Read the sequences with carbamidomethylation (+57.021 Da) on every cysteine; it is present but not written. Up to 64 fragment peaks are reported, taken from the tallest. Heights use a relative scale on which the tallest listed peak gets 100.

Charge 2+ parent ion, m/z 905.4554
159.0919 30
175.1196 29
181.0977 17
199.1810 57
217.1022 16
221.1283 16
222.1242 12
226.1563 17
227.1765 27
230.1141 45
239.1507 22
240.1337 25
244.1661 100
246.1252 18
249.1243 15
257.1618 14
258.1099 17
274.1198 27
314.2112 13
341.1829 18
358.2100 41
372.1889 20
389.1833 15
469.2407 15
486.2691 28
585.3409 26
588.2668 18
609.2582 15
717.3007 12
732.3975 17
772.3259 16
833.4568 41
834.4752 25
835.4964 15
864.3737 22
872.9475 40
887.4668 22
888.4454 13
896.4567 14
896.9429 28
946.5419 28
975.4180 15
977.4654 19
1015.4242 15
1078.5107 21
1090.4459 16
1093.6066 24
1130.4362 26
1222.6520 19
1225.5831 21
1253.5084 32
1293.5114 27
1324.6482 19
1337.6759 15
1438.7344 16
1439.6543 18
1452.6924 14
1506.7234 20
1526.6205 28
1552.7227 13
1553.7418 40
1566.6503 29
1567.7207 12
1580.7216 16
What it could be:
* KQDTDEFLTFVQNPK | secure, 99%
PTMs: none; Elemental formula: C81H124N20O27; Monoisotopic mass: 1808.8945 Da; Protein: Enoyl-CoA delta isomerase 1, mitochondrial (A0A8R2M0Q1); Location: 251-265; Organism: Bombyx mori
Matched peaks: 244.1661 [y2] | 358.2100 [y3] | 486.2691 [y4] | 585.3409 [y5] | 732.3975 [y6] | 833.4568 [y7] | 946.5419 [y8] | 1093.6066 [y9] | 1222.6520 [y10] | 1337.6759 [y11] | 1438.7344 [y12] | 1553.7418 [y13] | 257.1618 [b2] | 372.1889 [b3] | 588.2668 [b5] | 717.3007 [b6] | 864.3737 [b7] | 977.4654 [b8] | 1078.5107 [b9] | 1225.5831 [b10] | 1324.6482 [b11] | 1452.6924 [b12] | 226.1563 [y2-H2O] | 341.1829 [y3-NH3] | 469.2407 [y4-NH3] | 239.1507 [b2-H2O] | 240.1337 [b2-NH3] | 896.4567 [parent-H2O²⁺] | 896.9429 [parent-NH3²⁺] | 221.1283 [internal TF-CO] | 249.1243 [internal TF]

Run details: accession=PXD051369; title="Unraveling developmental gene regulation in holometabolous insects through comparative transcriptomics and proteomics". Biological source: Bombyx mori. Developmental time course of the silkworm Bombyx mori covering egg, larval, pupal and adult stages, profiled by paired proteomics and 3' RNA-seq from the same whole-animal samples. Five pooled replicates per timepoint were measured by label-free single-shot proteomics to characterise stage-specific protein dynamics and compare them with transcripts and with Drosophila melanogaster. Digestion: trypsin. Setup: Orbitrap Exploris 480, HCD.